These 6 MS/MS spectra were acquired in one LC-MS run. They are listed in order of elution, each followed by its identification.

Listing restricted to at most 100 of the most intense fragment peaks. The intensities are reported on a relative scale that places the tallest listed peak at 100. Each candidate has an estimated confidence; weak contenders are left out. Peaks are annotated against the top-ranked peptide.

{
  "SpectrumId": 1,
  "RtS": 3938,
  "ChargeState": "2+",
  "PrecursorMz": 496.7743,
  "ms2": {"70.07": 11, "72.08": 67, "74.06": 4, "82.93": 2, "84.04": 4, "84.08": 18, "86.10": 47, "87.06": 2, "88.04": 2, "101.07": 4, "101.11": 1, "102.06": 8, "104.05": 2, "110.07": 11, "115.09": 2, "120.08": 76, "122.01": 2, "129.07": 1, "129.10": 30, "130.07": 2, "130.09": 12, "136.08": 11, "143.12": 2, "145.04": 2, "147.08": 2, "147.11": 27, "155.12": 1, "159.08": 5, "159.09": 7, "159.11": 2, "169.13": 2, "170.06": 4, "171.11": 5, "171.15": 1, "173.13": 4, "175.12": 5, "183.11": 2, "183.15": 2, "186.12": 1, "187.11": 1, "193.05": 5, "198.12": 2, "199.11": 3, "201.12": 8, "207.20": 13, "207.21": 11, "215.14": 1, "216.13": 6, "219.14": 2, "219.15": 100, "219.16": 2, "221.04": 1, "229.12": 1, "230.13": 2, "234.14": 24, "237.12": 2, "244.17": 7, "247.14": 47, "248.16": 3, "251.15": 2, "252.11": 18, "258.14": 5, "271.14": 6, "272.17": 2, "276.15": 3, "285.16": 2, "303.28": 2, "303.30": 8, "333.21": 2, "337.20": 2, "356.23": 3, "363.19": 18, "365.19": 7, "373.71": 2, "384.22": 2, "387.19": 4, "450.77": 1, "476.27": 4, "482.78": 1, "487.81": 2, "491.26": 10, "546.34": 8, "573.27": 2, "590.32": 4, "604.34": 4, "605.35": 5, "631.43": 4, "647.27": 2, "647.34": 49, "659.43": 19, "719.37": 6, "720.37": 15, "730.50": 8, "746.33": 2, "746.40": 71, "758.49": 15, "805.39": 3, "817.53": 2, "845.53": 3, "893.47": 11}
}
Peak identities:
mz,ion
147.11,y1 +K
276.15,y2 +E
363.19,y3 +S
476.27,y4 +I
590.32,y5 +N
647.34,y6 +G
746.40,y7 +V
373.71,y7²⁺
893.47,y8 +F
247.14,b2 +VF
129.10,y1-H2O
130.09,y1-NH3
258.14,y2-H2O
230.13,y4-NH3²⁺
365.19,y7-NH3²⁺
219.15,a2
173.13,int(IS-CO)
183.11,int(IS-H2O)
201.12,int(IS)
271.14,int(VGN)
285.16,int(GNI)
384.22,int(VGNI)
72.08,imm(V)
84.04,imm(E-H2O)
84.08,imm(K-NH3)
86.10,imm(L/I)
87.06,imm(N)
101.11,imm(K)
102.06,imm(E)
120.08,imm(F)
Best hit: VFVGNISEK (secure)
Monoisotopic mass: 991.5338 Da; Protein match: RNA-binding protein 25 (Rbm25, B2RY56); Observed mass: 991.534 Da

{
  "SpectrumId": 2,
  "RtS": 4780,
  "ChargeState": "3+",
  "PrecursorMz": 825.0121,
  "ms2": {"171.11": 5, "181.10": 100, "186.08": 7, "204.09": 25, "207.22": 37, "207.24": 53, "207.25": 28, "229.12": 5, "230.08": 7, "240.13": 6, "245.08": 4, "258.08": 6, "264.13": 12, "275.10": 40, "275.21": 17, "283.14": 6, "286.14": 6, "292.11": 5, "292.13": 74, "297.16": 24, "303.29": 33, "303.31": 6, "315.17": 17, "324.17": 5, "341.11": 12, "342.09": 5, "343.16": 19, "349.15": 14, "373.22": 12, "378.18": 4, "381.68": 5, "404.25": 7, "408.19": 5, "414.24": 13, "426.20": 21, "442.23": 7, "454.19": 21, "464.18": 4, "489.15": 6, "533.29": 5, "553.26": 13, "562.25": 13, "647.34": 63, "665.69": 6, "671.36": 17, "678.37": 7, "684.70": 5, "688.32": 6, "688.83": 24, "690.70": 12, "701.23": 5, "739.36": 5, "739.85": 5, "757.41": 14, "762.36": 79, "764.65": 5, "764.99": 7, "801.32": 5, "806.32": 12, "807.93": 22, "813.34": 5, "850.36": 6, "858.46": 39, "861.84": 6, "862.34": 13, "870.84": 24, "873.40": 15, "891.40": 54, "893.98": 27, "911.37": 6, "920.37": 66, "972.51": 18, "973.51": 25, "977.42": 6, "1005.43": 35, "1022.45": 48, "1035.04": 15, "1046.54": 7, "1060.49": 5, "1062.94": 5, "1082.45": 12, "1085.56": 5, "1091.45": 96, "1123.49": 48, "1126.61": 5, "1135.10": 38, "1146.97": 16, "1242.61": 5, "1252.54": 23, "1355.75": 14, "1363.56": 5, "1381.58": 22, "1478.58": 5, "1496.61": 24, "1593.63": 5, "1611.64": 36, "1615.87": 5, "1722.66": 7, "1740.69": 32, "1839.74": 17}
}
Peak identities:
mz,ion
275.21,y2 +KK
404.25,y3 +E
533.29,y4 +E
647.34,y5 +N
324.17,y5²⁺
762.36,y6 +N[+0.9840]
381.68,y6²⁺
891.40,y7 +E
1022.45,y8 +M
1123.49,y9 +T
562.25,y9²⁺
1252.54,y10 +E
1381.58,y11 +E
1496.61,y12 +D
1611.64,y13 +D
806.32,y13²⁺
1740.69,y14 +E
870.84,y14²⁺
1839.74,y15 +V
920.37,y15²⁺
1005.43,y17²⁺ +GI
1062.94,y18²⁺ +D
1091.45,y19²⁺ +G
292.13,b2 +YQ
349.15,b3 +G
464.18,b4 +D
977.42,b9
315.17,y5-H2O²⁺
873.40,y7-H2O
1363.56,y11-H2O
1478.58,y12-H2O
1593.63,y13-H2O
1722.66,y14-H2O
861.84,y14-H2O²⁺
862.34,y14-NH3²⁺
911.37,y15-H2O²⁺
1082.45,y19-H2O²⁺
1146.97,y20-NH3²⁺
275.10,b2-NH3
264.13,a2
171.11,int(GI)
229.12,int(VE)
230.08,int(N[+0.9840]N)
245.08,int(ED)
286.14,int(DGI)
343.16,int(GDGI)
489.15,int(EDDE)
Best hit: YQGDGIVEDDEETMEN[+0.9840]NEEKK (secure)
Monoisotopic mass: 2472.0122 Da; Protein match: Bcl-2-associated transcription factor 1 (Bclaf1, Q8K019); Observed mass: 2472.014 Da

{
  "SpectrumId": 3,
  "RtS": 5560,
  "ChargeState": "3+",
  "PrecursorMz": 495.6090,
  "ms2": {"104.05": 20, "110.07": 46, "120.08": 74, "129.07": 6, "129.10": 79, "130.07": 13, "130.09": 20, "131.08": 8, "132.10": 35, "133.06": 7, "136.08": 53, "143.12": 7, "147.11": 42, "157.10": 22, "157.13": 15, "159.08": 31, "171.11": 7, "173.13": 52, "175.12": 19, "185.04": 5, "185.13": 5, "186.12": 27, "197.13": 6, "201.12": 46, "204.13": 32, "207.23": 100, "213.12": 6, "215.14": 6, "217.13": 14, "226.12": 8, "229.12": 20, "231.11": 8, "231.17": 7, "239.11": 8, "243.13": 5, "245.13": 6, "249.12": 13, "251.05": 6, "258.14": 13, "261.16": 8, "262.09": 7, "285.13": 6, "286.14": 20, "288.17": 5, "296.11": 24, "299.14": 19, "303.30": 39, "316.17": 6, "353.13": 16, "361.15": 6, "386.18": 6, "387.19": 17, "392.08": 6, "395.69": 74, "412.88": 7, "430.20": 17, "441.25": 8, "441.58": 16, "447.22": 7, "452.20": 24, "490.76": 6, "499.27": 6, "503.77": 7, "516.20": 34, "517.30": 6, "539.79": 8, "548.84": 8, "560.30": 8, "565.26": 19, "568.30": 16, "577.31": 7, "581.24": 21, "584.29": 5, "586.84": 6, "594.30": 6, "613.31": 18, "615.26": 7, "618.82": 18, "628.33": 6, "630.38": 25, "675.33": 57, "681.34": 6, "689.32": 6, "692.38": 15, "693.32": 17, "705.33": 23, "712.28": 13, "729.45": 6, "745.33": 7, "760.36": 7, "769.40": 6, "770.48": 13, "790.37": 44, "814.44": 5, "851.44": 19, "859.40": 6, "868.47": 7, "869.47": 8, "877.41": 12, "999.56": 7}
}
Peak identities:
mz,ion
132.10,y1 +L
231.17,y2 +V
814.44,y7
999.56,y9 +GK
692.38,y13²⁺
159.08,b2 +TG
258.14,b3 +V
387.19,b4 +E
869.47,b9
503.77,b10²⁺ +H
577.31,b11²⁺ +F
568.30,b11-H2O²⁺
618.82,b12-H2O²⁺
131.08,a2
110.07,imm(H)
120.08,imm(F)
Best hit: TGVEVGKPTHFTVL (secure)
Monoisotopic mass: 1483.8035 Da; Protein match: Filamin-C (Flnc, Q8VHX6); Observed mass: 1483.805 Da

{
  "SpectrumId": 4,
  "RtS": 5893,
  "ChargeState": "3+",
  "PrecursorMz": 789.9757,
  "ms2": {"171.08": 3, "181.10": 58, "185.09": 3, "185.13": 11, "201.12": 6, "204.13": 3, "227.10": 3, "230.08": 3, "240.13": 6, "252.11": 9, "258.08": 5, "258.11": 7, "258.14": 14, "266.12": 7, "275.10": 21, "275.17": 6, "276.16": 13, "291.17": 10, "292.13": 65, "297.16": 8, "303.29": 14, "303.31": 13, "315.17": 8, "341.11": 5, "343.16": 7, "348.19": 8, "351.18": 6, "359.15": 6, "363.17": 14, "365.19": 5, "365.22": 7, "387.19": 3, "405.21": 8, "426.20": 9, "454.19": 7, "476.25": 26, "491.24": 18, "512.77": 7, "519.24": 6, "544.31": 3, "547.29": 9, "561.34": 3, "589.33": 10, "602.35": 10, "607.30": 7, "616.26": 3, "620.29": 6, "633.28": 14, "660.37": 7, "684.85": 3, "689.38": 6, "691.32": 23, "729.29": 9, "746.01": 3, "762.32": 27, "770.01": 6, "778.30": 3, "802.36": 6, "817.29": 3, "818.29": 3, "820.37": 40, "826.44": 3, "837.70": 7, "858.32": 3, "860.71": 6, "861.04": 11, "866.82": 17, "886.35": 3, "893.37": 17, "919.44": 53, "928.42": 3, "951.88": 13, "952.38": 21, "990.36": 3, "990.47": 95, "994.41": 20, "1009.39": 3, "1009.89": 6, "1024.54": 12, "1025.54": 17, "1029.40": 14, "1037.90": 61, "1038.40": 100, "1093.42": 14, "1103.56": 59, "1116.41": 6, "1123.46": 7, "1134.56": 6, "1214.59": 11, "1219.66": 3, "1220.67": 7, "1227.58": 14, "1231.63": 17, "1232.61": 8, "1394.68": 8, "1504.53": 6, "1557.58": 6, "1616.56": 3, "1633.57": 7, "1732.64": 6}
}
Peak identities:
mz,ion
276.16,y2 +EK
519.24,y4 +NE
633.28,y5 +N
762.32,y6 +E
893.37,y7 +M
994.41,y8 +T
1123.46,y9 +E
292.13,b2 +YQ
886.35,b8
1116.41,b10 +DD
258.14,y2-H2O
387.19,y3-H2O
275.10,b2-NH3
Best hit: YQGDGIVEDDEETMENNEEK and an aluminium ion in place of three protons (+23.958 Da), position not fixed by the fragments (probable)
Protein match: Bcl-2-associated transcription factor 1 (Bclaf1, Q8K019); Observed mass: 2366.905 Da

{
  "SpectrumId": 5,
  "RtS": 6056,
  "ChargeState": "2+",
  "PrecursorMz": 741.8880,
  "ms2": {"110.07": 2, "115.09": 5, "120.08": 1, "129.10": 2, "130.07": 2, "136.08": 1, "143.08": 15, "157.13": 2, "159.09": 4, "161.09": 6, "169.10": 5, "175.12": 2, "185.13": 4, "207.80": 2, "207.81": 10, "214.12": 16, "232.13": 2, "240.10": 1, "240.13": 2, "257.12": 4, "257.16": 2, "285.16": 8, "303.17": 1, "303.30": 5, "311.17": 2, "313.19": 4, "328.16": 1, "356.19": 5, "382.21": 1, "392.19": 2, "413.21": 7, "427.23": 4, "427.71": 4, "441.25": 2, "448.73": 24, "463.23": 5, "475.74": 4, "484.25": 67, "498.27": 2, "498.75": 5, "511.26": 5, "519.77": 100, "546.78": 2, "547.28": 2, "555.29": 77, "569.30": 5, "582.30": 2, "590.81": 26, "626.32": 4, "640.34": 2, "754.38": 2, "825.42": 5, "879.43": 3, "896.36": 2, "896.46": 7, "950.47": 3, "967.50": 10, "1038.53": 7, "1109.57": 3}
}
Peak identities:
mz,ion
161.09,y2 +AA
232.13,y3 +A
303.17,y4 +A
185.13,b2 +LA
313.19,b3 +Q
441.25,b4 +Q
569.30,b5 +Q
640.34,b6 +A
754.38,b7 +N
825.42,b8 +A
896.46,b9 +A
967.50,b10 +A
1038.53,b11 +A
1109.57,b12 +A
143.08,y2-H2O
214.12,y3-H2O
285.16,y4-H2O
879.43,b9-NH3
950.47,b10-NH3
157.13,a2
Best hit: LAQQQANAAAAAAAAAA (probable)
Monoisotopic mass: 1481.7587 Da; Protein match: F-box-like/WD repeat-containing protein TBL1X (Tbl1x, Q9QXE7); Observed mass: 1481.761 Da

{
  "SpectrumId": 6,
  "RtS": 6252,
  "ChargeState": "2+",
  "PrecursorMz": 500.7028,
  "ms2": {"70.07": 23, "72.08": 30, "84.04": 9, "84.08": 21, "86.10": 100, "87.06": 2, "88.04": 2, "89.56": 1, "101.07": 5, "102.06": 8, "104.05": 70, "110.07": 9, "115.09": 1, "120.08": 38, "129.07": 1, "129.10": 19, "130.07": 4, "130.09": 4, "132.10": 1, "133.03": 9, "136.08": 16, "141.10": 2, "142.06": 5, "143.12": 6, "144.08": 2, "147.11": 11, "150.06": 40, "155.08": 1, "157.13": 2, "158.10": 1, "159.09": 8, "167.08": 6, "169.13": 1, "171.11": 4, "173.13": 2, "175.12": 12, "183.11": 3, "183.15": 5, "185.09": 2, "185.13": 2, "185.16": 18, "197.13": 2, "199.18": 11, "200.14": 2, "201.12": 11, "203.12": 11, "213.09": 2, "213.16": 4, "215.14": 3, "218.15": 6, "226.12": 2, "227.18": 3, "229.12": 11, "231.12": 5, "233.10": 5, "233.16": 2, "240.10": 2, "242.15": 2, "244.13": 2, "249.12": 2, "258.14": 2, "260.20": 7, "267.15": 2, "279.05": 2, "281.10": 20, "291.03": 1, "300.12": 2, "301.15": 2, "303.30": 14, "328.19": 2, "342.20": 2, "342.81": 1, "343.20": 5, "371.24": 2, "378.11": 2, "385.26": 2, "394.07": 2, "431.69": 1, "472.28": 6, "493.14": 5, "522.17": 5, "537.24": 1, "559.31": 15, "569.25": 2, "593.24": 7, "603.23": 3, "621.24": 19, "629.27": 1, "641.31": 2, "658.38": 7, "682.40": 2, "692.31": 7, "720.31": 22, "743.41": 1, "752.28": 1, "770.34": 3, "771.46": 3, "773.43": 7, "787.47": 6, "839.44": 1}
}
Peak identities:
mz,ion
150.06,y1 +M
281.10,y2 +M
244.13,b2 +KD
522.17,b4 +C[+45.9877]E
621.24,b5 +V
720.31,b6 +V
226.12,b2-H2O
603.23,b5-H2O
593.24,a5
692.31,a6
328.19,int(EVV)
378.11,int(C[+45.9877]EV)
394.07,int(DC[+45.9877]E)
493.14,int(DC[+45.9877]EV)
72.08,imm(V)
84.04,imm(E-H2O)
84.08,imm(K-NH3)
88.04,imm(D)
102.06,imm(E)
104.05,imm(M)
Best hit: KDC[+45.9877]EVVMM (secure)
Monoisotopic mass: 999.3898 Da; Protein match: Heterogeneous nuclear ribonucleoprotein U (Hnrnpu, Q8VEK3); Observed mass: 999.391 Da

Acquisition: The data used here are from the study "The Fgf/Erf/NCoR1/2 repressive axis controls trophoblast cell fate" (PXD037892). Sampled organism(s): Mus musculus. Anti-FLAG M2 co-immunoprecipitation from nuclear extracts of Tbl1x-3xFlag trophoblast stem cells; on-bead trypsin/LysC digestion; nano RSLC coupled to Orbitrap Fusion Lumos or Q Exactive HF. Experimental condition: strain: TSGFP trophoblast stem cell line; material: trophoblast stem cells; genotype: Tbl1x-3xFlag overexpression; treatment: PD0325901; dose: 3 µM; extract: anti-FLAG co-immunoprecipitation of nuclear extract, on-bead digest; method: Q Exactive HF. Proteins were subjected to digestion with trypsin. Acquired with HCD fragmentation.